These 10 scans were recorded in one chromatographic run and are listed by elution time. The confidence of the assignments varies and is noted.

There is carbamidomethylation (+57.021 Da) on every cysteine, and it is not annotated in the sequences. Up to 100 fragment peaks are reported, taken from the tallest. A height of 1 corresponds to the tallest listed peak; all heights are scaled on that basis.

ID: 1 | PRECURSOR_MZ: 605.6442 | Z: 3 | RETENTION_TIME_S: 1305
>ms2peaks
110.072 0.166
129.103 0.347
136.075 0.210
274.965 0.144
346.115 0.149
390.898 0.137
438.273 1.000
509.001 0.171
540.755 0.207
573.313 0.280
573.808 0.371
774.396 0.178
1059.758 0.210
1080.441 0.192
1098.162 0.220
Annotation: none made
Best hit: not identified
Measured neutral mass: 1813.911 Da

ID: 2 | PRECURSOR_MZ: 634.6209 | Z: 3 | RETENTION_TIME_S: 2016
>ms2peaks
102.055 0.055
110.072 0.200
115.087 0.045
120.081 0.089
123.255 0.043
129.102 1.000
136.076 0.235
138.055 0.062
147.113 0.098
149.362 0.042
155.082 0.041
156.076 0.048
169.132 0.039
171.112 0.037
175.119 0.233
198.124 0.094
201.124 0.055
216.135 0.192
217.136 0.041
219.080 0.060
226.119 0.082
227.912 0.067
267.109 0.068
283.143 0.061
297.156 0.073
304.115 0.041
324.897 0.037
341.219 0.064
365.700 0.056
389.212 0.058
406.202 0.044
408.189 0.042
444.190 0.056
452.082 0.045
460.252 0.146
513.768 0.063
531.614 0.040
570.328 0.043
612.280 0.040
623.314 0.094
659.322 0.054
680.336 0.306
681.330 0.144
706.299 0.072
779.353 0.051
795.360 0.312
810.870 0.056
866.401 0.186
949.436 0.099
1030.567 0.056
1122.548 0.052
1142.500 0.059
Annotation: none made
Best hit: not identified
Measured neutral mass: 1900.841 Da
Seems to contain ions of: SKPGAAM[Oxidation]VEM[Oxidation]ADGYAVDR, 3+, precursor 633.96. Ions: y1 175.12, b2 216.14, y3 389.21, y4 460.25, y5 623.31, b7 659.32, y6 680.34, y7 795.36, y8 866.40

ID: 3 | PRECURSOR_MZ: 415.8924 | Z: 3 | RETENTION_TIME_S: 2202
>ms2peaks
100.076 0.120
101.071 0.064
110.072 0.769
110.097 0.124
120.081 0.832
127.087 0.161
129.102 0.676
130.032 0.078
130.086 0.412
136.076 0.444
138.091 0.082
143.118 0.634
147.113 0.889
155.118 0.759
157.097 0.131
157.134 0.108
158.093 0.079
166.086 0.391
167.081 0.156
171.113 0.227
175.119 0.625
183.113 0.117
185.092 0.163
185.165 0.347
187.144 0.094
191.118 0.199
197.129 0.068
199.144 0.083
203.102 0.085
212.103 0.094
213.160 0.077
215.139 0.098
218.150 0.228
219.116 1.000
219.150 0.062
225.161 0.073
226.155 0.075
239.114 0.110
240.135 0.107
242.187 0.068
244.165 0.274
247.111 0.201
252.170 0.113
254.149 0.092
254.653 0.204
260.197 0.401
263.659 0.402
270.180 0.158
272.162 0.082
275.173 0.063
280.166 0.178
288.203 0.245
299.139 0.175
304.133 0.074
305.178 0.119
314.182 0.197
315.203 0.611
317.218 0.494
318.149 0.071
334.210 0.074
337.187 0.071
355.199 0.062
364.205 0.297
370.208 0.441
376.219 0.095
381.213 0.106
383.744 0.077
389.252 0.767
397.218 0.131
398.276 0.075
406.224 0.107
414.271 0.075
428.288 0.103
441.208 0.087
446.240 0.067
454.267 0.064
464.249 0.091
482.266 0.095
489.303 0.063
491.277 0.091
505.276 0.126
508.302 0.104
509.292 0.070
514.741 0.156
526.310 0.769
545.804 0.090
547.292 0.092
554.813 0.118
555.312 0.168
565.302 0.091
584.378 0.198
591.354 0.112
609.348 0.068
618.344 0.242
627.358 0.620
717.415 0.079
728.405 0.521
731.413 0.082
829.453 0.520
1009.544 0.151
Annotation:
110.07	immonium H
158.09	y1-NH3
175.12	y1
183.11	b2-CH4SO
219.12	a2
240.14	b3-CH4SO
247.11	b2
254.15	GLT-H2O internal
254.65	y4-H2O(2+)
263.66	y4(2+)
270.18	VGL internal
272.16	GLT internal
288.20	y2
304.13	b3
305.18	y5-H2O(2+)
314.18	y5(2+)
389.25	y3
406.22	y7-H2O(2+)
441.21	TTTH internal
454.27	b5-CH4SO
491.28	y9-H2O(2+)
508.30	y4-H2O
526.31	y4
555.31	b6-CH4SO
609.35	y5-H2O
627.36	y5
728.41	y6
829.45	y7
Best hit: M[Oxidation]VGLTTTHTLR
How sure: high, 99%
Lower-ranked matches: none
Molecular formula: C52H92N16O17S; Cleavages seen: 9 of 10; Measured neutral mass: 1244.655 Da; Order not fixed by the main ion series: M1-V2
Likely also present: VM[Oxidation]GLVPAK, 2+, precursor 415.74. Ions: y1 147.11, y2 218.15, y3 315.20, y4 414.27, y6 584.38, y7 731.41

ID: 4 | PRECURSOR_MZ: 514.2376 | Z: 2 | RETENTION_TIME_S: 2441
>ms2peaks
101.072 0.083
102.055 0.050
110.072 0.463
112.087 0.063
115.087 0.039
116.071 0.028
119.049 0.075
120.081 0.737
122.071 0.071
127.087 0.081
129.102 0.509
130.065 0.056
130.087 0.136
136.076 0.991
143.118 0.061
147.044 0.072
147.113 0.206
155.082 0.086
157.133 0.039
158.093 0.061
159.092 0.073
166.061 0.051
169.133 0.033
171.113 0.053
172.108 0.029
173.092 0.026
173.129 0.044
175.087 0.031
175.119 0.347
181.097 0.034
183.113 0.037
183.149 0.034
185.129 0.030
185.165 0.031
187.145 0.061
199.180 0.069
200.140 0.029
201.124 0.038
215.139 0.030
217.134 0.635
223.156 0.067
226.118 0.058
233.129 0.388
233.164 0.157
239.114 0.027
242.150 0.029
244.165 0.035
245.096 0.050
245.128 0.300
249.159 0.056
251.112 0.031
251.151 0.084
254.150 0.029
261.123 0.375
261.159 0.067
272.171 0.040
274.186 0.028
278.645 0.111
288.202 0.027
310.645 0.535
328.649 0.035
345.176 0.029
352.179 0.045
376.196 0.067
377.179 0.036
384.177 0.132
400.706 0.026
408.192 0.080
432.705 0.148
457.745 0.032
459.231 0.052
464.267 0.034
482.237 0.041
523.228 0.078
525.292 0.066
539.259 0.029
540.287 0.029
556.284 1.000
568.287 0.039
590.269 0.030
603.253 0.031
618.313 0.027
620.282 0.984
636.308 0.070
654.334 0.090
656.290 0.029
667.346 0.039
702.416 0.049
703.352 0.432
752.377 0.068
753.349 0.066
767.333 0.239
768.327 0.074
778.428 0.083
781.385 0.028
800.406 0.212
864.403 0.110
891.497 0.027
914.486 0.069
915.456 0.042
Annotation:
112.09	immonium R-NH3
120.08	immonium F
136.08	immonium Y
158.09	y1-NH3
175.12	y1
233.13	a2
261.12	b2
278.65	y5-CH4SO(2+)
310.65	y5(2+)
352.18	y6-CH4SO(2+)
376.20	y3
384.18	y6(2+)
400.71	y7-CH4SO(2+)
408.19	b3
432.71	y7(2+)
459.23	y4-CH4SO
482.24	precursor-CH4SO(2+)
523.23	y4
556.28	y5-CH4SO
603.25	y5-NH3
620.28	y5
703.35	y6-CH4SO
800.41	y7-CH4SO
864.40	y7
Best hit: YPFPM[Oxidation]SNR
How sure: high, 99%
Lower-ranked matches: none
Molecular formula: C46H66N12O13S; Cleavages seen: 6 of 7; Measured neutral mass: 1026.461 Da; Order not fixed by the main ion series: S6-N7

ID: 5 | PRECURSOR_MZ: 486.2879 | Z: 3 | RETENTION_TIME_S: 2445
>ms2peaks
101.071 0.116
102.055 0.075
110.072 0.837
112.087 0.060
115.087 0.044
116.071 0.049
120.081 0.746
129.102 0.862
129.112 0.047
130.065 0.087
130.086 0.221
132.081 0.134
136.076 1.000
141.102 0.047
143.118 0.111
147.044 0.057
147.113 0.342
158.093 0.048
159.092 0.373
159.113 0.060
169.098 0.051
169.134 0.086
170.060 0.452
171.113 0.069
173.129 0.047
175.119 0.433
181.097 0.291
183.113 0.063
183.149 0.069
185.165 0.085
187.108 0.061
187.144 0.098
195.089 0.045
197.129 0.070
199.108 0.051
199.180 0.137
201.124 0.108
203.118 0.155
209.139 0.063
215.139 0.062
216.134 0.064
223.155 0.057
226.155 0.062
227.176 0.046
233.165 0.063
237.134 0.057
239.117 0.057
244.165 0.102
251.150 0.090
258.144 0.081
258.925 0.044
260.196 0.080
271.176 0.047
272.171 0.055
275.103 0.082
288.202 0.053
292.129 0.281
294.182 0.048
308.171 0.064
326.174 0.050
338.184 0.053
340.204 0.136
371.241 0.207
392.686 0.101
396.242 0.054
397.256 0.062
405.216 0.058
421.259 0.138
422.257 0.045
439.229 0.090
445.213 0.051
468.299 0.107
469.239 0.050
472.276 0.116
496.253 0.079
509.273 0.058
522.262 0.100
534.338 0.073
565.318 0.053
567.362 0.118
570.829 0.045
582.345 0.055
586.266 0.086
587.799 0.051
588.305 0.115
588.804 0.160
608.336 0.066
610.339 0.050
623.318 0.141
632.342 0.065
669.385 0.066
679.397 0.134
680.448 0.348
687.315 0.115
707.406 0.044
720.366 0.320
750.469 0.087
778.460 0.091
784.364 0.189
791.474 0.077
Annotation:
101.07	immonium Q
112.09	immonium R-NH3
129.11	immonium R
158.09	y1-NH3
175.12	y1
272.17	y2
340.20	b6(2+)
565.32	y5-NH3
582.35	y5
679.40	b6
750.47	a7
778.46	b7
Best hit: [Acetyl]-AQLRPAVPPGRPR
How sure: fairly high, 90%
Lower-ranked matches: none
Molecular formula: C64H109N23O16; Cleavages seen: 5 of 12; Measured neutral mass: 1455.842 Da; Order not fixed by the main ion series: A1-A6, P9-R11

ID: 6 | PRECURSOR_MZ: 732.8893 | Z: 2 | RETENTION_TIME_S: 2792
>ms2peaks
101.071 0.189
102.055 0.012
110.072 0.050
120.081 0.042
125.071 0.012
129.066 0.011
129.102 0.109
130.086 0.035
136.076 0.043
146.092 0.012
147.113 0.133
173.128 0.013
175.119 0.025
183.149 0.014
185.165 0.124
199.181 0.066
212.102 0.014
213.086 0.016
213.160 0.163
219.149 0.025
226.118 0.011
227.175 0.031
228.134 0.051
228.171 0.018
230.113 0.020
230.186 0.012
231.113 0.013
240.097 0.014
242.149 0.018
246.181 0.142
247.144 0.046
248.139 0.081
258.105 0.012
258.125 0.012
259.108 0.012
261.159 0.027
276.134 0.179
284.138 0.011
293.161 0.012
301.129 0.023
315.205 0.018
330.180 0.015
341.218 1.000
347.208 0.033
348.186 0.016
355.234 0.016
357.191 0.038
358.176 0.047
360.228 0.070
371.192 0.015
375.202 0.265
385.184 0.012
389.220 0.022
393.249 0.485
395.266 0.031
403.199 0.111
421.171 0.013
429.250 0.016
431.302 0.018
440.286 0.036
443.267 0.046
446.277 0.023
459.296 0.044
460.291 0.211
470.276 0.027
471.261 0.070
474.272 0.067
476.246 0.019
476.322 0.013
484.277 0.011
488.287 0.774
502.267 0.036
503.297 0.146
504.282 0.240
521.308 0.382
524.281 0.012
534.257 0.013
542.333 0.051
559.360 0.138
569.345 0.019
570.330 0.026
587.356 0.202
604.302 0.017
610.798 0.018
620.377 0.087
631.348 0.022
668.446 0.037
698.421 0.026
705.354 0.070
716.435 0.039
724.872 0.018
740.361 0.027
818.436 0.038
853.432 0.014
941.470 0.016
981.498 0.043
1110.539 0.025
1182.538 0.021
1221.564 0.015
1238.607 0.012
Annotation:
101.07	immonium Q
102.06	immonium E
129.10	y1-H2O
130.09	y1-NH3
136.08	immonium Y
147.11	y1
199.18	a2
227.18	b2
261.16	y2
330.18	y3-H2O
348.19	y3
355.23	b3
476.25	y4
484.28	b4
604.30	y5
610.80	y10-H2O(2+)
705.35	y6
818.44	y7
981.50	y8
1110.54	y9
1221.56	y10-NH3
1238.61	y10
Best hit: ILQEYITQQSNK
How sure: fairly high, 90%
Lower-ranked matches: none
Molecular formula: C64H105N17O22; Cleavages seen: 10 of 11; Measured neutral mass: 1463.764 Da; Order not fixed by the main ion series: none

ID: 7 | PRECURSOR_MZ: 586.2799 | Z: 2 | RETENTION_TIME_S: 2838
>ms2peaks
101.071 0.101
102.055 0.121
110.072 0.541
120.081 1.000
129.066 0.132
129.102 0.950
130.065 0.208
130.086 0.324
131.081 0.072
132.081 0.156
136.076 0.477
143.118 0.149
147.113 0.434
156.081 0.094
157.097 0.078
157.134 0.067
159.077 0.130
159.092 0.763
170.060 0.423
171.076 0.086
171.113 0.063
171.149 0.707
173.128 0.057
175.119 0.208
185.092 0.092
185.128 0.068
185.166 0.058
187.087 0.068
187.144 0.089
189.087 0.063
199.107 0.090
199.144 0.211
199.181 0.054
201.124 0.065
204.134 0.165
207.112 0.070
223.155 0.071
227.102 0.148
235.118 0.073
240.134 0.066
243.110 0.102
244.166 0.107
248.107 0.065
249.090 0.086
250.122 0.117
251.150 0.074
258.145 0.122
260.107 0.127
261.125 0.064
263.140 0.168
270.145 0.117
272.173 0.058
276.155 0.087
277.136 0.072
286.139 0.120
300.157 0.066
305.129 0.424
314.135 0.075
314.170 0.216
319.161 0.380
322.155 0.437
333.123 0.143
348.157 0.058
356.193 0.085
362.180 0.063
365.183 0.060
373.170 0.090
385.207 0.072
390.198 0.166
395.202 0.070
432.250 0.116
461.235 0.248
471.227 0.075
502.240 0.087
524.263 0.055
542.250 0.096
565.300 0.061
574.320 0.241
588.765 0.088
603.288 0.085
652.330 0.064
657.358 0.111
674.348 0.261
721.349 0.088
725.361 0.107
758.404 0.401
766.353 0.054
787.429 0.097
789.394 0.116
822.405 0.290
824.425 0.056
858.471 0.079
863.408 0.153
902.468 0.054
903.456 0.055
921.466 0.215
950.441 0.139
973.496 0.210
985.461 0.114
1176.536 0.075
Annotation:
102.06	immonium E
129.10	y1-H2O
130.09	y1-NH3
136.08	immonium Y
147.11	y1
159.09	immonium W
258.15	y2-H2O
276.16	y2
322.16	a2
373.17	y3-NH3
390.20	y3
461.24	y4
574.32	y5
657.36	y6-CH4SO
721.35	y6
758.40	y7-CH4SO
822.41	y7
921.47	y8-CH4SO
985.46	y8
Best hit: WYTM[Oxidation]LANEK
How sure: fairly high, 90%
Lower-ranked matches: none
Molecular formula: C53H78N12O16S; Cleavages seen: 8 of 8; Measured neutral mass: 1170.545 Da; Order not fixed by the main ion series: none

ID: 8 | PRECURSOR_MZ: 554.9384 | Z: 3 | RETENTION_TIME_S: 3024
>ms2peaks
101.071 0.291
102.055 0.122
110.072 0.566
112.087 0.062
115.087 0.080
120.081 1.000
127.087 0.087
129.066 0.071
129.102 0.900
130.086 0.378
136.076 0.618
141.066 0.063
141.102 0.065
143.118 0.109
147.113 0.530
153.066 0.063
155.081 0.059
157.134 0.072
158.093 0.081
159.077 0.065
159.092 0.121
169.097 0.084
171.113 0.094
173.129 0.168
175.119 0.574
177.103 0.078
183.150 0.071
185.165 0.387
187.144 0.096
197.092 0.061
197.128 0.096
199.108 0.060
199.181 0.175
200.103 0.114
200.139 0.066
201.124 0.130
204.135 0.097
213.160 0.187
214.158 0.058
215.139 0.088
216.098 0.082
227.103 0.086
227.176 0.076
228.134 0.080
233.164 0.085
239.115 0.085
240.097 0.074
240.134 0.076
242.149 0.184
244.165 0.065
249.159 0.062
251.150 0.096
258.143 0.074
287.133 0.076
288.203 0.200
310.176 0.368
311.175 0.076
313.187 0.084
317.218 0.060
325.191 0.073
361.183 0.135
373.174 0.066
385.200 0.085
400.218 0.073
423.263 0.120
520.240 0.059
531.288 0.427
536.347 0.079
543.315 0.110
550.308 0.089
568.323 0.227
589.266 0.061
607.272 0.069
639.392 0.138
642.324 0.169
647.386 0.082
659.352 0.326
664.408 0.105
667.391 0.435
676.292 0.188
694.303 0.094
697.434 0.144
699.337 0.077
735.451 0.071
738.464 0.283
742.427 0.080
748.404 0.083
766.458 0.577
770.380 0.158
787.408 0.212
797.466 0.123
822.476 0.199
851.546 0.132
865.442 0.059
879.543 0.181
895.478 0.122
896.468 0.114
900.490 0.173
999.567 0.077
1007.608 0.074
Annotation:
101.07	immonium Q
102.06	immonium E
120.08	immonium F
129.10	y1-H2O
130.09	y1-NH3
136.08	immonium Y
147.11	y1
240.13	b2-H2O
258.14	b2
287.13	SAQ internal
310.18	y2
313.19	AQL internal
373.17	b3
400.22	SAQL internal
423.26	y3
520.24	b4
536.35	y4
589.27	b5-H2O
607.27	b5
647.39	y5-NH3
664.41	y5
676.29	b6-H2O
694.30	b6
735.45	y6
822.48	y7
Best hit: KEDFSSM[Oxidation]SAQLLYK
How sure: high, 99%
Lower-ranked matches: none
Molecular formula: C73H115N17O25S; Cleavages seen: 12 of 13; Measured neutral mass: 1661.793 Da; Order not fixed by the main ion series: K1-E2

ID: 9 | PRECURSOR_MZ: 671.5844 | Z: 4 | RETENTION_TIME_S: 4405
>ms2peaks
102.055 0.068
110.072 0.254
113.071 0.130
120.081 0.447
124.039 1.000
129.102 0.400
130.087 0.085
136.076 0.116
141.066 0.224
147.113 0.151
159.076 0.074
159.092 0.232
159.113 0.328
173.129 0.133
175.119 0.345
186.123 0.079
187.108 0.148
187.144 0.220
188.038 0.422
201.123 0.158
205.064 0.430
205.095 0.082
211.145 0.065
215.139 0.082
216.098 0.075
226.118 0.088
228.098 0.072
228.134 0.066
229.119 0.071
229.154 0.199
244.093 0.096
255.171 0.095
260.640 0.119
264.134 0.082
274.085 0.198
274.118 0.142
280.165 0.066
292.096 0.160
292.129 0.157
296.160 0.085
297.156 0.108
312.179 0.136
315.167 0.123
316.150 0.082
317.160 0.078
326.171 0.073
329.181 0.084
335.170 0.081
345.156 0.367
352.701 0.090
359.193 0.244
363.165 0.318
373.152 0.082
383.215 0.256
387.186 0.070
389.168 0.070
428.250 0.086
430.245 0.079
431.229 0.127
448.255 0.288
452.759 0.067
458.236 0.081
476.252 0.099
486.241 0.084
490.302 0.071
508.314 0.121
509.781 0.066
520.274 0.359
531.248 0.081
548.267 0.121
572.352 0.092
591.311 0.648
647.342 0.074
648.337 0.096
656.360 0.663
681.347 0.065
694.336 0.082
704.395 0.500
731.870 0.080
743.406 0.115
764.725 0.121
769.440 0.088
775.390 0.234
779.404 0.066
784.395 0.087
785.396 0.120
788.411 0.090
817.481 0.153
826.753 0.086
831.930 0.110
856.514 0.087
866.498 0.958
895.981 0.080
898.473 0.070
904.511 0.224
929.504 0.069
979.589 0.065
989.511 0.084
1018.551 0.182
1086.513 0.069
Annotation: none made
Best hit: not identified
Measured neutral mass: 2682.308 Da

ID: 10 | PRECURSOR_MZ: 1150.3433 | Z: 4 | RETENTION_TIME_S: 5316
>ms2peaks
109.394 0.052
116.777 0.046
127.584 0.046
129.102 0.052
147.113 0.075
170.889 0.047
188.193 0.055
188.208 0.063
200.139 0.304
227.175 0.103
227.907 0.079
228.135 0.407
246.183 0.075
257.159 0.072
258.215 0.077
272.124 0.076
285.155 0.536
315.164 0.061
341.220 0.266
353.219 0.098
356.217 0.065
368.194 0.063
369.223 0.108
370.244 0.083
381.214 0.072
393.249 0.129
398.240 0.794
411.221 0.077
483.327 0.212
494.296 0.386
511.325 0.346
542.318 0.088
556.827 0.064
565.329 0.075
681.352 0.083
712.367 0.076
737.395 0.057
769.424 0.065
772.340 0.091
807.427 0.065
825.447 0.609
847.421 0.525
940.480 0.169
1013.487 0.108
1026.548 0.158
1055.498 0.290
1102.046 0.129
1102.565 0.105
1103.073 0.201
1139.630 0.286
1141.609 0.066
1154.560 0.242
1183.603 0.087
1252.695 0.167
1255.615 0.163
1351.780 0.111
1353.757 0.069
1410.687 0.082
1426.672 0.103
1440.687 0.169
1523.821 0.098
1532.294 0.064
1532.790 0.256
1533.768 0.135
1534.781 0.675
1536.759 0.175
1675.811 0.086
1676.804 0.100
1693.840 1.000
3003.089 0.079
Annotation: none made
Best hit: no peptide assigned
Measured neutral mass: 4597.344 Da

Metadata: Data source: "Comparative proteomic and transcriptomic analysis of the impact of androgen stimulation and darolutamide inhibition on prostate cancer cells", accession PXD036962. Sampled organism(s): Homo sapiens. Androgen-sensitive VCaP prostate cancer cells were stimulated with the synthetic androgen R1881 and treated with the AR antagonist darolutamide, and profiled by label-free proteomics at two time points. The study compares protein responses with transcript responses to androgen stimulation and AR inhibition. Conditions of this sample: strain: VCaP; material: prostate cancer cell line. Digestion protease: trypsin. Fragmentation by HCD; spectra measured on Q Exactive Plus.